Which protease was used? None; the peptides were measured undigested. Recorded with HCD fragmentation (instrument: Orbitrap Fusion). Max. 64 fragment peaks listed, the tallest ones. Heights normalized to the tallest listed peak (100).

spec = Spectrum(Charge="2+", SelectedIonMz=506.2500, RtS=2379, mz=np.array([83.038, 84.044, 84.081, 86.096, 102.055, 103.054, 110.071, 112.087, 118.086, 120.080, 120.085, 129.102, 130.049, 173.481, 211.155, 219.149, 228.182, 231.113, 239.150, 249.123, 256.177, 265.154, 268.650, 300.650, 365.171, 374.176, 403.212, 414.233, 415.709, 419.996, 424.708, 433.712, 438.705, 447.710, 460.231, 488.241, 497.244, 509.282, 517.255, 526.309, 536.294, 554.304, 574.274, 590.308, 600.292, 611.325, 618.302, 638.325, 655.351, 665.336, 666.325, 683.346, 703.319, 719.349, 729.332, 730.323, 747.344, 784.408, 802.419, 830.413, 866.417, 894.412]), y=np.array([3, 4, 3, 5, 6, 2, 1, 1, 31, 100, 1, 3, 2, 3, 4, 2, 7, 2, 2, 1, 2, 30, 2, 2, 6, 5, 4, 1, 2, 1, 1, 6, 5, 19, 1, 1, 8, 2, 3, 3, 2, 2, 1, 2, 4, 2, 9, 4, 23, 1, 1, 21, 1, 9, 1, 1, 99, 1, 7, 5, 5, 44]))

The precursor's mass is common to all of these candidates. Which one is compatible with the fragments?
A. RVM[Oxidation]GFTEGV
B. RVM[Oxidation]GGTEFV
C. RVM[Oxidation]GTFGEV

RVM[Oxidation]GGTEFV, choice B. The b and y ion matches total 6 for A, 11 for B and 6 for C.

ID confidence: 0.99
Identified fragments: imm F 120.08, b7 747.34, b8 894.41, y1 118.09, y2 265.15, b7-CH4SO 683.35, b8^2 447.71, a7 719.35, b6 618.30, parent-H2O^2 497.24, a2 228.18, imm E 102.06, b7-H2O^2 365.17, b8-H2O^2 438.71, b8-CH4SO 830.41, b7^2 374.18, a8 866.42, b6-H2O 600.29, imm E-H2O 84.04, b3 403.21, b5 517.26, b6-CH4SO 554.30, b2 256.18, b2-NH3 239.15, a6 590.31, b6-H2O^2 300.65, b7-H2O 729.33, imm R-NH3 112.09, b4 460.23, b7-NH3 730.32